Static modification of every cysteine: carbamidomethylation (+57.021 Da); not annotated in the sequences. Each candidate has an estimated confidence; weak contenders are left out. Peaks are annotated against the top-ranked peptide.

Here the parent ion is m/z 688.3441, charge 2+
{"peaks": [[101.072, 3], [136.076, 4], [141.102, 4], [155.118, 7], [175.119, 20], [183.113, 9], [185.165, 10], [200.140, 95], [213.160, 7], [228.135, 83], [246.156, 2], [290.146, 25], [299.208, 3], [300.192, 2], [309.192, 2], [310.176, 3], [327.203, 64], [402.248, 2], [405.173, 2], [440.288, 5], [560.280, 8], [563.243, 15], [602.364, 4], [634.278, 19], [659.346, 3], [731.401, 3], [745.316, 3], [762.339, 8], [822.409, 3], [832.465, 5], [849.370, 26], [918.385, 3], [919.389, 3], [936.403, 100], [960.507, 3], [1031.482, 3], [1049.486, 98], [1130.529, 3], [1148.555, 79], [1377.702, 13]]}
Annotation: 101.072 is immonium Q | 175.119 is y1 | 185.165 is int(IV-CO) | 200.140 is a2 | 213.160 is int(IV) | 228.135 is b2 | 290.146 is y2 | 299.208 is a3 | 300.192 is int(VIS) | 309.192 is b3-H2O | 310.176 is b3-NH3 | 327.203 is b3 | 405.173 is y3 | 440.288 is b4 | 563.243 is y5 | 634.278 is y6 | 745.316 is y7-NH3 | 762.339 is y7 | 849.370 is y8 | 918.385 is y9-H2O | 936.403 is y9 | 1031.482 is y10-H2O | 1049.486 is y10 | 1148.555 is y11
Interpretation: NIVISSQAGTDDR
ID confidence: firm
Chemical formula: C55H94N18O23
Intensity explained: 90%
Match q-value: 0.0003
Precursor neutral mass: 1374.674 Da
Order not fixed by the main ion series: N1-I2, G9-T10

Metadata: Derived from Enterobacter cloacae. The sample: strain: ATCC 23355; material: cell lysate; extract: streptavidin enrichment of click-labelled proteins. Digestion was done with trypsin. Data were collected on Q Exactive Plus. Fragments with a clear isotope pattern were recalculated as singly charged ions.